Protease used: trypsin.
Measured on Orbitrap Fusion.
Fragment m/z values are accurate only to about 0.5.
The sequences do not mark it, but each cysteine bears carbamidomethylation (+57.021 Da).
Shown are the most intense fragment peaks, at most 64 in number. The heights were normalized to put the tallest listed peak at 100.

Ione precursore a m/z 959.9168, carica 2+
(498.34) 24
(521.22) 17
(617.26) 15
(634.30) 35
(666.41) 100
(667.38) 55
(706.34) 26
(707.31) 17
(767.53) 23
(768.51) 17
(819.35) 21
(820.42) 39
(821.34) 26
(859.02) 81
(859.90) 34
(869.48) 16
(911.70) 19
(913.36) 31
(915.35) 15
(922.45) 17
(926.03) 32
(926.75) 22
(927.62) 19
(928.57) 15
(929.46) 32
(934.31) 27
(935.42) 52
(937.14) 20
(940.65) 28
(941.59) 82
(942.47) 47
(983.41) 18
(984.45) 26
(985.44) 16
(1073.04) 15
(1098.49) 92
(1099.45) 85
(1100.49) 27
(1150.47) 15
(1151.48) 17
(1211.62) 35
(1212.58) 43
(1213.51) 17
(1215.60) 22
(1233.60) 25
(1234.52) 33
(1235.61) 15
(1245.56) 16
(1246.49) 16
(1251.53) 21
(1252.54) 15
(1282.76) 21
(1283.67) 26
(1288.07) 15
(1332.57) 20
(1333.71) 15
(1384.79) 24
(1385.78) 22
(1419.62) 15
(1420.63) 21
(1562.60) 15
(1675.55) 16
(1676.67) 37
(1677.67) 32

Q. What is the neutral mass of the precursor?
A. 1917.819 Da; that is (m/z − 1.00728) times 2.

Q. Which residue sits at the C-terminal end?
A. Lysine, symbol K.

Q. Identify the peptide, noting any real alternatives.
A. NQNDDSFYDWLYNPK
P(correct): 0.99

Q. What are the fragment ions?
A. 521.22 is y4; 634.30 is y5; 820.42 is y6; 935.42 is y7; 1098.49 is y8; 1245.56 is y9; 1332.57 is y10; 1562.60 is y12; 1676.67 is y13; 984.45 is b8; 1675.55 is b13; 617.26 is y5-NH3; 985.44 is b8 isotope; 1246.49 is y9 isotope; 1333.71 is y10 isotope; 1677.67 is y13 isotope

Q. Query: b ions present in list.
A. b8 and b13.

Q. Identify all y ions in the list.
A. y4, y5, y6, y7, y8, y9, y10, y12 and y13.

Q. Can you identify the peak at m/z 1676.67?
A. For m/z 1676.67, the assignment is y13: the last 13 residues (NDDSFYDWLYNPK), charge 1+.

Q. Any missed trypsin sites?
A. The peptide contains none.